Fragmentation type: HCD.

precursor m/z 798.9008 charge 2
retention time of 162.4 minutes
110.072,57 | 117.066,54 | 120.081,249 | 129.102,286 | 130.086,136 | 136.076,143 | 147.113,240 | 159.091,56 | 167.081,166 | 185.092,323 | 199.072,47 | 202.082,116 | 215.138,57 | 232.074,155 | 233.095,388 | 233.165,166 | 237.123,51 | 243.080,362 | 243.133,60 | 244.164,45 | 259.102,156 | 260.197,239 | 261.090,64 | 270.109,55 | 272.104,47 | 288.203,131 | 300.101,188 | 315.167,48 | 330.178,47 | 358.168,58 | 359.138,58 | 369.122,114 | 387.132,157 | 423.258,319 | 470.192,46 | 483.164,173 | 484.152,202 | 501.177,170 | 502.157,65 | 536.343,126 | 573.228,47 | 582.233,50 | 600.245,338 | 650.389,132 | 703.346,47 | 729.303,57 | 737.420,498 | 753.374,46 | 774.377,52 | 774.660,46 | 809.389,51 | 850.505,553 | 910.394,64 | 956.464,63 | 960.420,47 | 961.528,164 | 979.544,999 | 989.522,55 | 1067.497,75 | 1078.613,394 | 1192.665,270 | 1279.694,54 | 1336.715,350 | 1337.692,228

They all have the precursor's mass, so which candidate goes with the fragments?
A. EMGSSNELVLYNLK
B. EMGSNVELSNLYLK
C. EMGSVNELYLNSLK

The peptide is EMGSNVELSNLYLK (B).

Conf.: confident
Fragment ions: 979.544 = y8, 850.505 = y7, 737.420 = y6, 1078.613 = y9, 233.095 = a2, 243.080 = b2-H2O, 1336.715 = y12, 600.245 = b6-H2O, 423.258 = y3, 129.102 = y1-H2O, 1192.665 = y10, 147.113 = y1, 260.197 = y2, 300.101 = b3-H2O, 501.177 = b5-H2O, 961.528 = y8-H2O, 387.132 = b4-H2O, 259.102 = int. GSN, 136.076 = imm(Y), 130.086 = y1-NH3, 650.389 = y5, 536.343 = y4, 202.082 = int. SN, 502.157 = b5-NH3, 261.090 = b2, 243.133 = int. EL, 215.138 = int. EL-CO, 1279.694 = y11, 315.167 = int. LSN